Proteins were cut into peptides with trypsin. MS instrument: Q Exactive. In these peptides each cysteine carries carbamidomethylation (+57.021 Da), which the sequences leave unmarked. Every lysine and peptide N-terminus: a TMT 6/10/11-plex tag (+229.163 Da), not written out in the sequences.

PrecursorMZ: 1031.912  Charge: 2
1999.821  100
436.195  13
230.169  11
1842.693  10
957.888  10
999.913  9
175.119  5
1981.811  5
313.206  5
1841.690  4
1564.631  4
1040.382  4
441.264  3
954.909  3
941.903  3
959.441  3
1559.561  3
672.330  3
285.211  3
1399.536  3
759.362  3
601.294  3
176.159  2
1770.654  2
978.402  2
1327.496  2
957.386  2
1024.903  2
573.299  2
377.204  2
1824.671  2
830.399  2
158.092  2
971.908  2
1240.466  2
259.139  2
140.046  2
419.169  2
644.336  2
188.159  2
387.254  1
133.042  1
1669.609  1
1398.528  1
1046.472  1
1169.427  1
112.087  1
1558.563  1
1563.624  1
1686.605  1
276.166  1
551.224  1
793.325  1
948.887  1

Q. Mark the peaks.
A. 175.119 is y(1)+, 276.166 is y(2)+, 436.195 is y(3)+, 551.224 is y(4)+, 793.325 is y(6)+, 1040.382 is y(8)+, 1169.427 is y(9)+, 1240.466 is y(10)+, 1327.496 is y(11)+, 1398.528 is y(12)+, 1558.563 is y(13)+, 377.204 is b(1)+, 158.092 is y(1)-NH3+, 259.139 is y(2)-NH3+, 419.169 is y(3)-NH3+, 1669.609 is y(14)-NH3+, 441.264 is b(2)-CH4SO+, 601.294 is b(3)-CH4SO+, 672.330 is b(4)-CH4SO+, 759.362 is b(5)-CH4SO+, 830.399 is b(6)-CH4SO+, 959.441 is b(7)-CH4SO+, 1046.472 is b(8)-CH4SO+, 1563.624 is b(12)-CH4SO+, 999.913 is precursor-CH4SO++, 112.087 is Imm-R-NH3, 133.042 is Imm-C(cam), 230.169 is intact tag

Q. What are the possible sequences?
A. M(+15.99)QCASAESCNQDCTR 0.99

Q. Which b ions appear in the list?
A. b1.

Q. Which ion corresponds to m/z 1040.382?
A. The identity of the m/z 1040.382 peak is y(8)+: the last 8 residues (SCNQDCTR), charge 1+.

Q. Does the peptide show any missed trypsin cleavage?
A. Count: 0.

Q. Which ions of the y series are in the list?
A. y1, y2, y3, y4, y6, y8, y9, y10, y11, y12 and y13.